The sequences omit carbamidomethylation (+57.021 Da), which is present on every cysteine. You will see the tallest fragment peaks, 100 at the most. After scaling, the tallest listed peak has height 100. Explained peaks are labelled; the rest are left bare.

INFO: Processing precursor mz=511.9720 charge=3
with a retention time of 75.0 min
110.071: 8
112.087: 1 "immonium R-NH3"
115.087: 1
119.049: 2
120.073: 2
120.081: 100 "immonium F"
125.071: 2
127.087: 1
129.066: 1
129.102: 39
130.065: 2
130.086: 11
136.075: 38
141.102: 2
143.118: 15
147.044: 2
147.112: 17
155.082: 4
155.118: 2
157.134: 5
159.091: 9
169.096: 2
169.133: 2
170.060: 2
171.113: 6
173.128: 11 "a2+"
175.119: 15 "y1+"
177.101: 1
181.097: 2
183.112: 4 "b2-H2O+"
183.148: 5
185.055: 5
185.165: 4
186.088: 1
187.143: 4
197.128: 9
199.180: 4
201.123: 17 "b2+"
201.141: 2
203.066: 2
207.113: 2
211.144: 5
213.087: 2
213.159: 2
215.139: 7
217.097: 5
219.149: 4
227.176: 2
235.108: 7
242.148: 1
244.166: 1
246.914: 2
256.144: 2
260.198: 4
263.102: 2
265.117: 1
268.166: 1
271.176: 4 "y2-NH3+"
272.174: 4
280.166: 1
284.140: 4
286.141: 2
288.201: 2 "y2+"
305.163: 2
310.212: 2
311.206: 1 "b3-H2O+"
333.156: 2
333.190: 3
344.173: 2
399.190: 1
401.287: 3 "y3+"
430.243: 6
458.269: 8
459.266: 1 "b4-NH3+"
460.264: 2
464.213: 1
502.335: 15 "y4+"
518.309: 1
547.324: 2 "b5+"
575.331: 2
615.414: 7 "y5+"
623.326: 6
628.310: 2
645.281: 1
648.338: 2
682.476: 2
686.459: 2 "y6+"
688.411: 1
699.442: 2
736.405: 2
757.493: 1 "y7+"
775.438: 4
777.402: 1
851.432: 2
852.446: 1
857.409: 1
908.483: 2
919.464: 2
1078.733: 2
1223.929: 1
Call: SLKFATEAAITILR
Estimated confidence: very high, 99%
Mods: none | Elemental formula: C70H120N18O20 | Precursor mass error: +1.0 ppm | Matched intensity: 35% | Backbone bonds with an ion: 9 of 13 | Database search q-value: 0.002 | Protein: T-complex protein 1 subunit alpha (TCP1, P17987) | Position in protein: 513-526

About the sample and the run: The sample originates from Homo sapiens. Experimental condition: strain: UM-UC-3; material: cultured cells; genotype: HDAC5 overexpression (lentiviral); health: urothelial carcinoma; medium: DMEM GlutaMAX with 10% fetal calf serum. The peptides come from proteins digested with trypsin. Note that the data were acquired on Q Exactive with HCD fragmentation.